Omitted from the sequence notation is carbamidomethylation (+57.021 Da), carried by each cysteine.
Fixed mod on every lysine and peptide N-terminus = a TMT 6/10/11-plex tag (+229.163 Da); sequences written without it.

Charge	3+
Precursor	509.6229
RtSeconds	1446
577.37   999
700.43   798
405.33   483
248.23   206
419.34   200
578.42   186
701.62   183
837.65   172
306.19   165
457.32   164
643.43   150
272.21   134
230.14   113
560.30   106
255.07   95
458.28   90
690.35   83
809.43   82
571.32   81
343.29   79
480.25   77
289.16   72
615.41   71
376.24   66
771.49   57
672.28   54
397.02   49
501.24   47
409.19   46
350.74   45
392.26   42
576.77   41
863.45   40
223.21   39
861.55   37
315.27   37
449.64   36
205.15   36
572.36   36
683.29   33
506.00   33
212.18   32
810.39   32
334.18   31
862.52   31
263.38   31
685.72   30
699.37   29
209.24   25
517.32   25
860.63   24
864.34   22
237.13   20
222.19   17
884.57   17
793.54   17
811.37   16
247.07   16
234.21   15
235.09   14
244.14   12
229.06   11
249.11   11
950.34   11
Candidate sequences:
1. LNWGHIPAHPR [almost certain]
Elemental formula: C68[13C]4H108N21[15N]O15; Monoisotopic mass: 1525.8469 Da; Precursor error: -0.0 ppm; Matched intensity: 66%; Source protein: Basement membrane-specific heparan sulfate proteoglycan core protein (Hspg2, Q05793); Location: 442-452; Taxon: Mus musculus; Stretches of unproven order: P10-R11
Assignments:
y3^2 205.15
y2 272.21
y5^2 289.16
a1 315.27
b1 343.29
y3-NH3 392.26
y7-H2O^2 405.33
y3 409.19
b5^2 or b9^3 419.34
b2 457.32
y4 480.25
b8^2 or y5-NH3 560.30
y5 577.37
y5 M+1 578.42
a3 615.41
b3 643.43
y6 690.35
b4 700.43
b4 M+1 701.62
y8 884.57

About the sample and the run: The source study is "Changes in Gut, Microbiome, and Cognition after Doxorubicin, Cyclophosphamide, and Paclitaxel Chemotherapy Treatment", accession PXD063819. organism=Mus musculus. Digestion was done with trypsin. Note that the instrument was Orbitrap Eclipse. Fragment masses are of low resolution, good to about 0.5 m/z.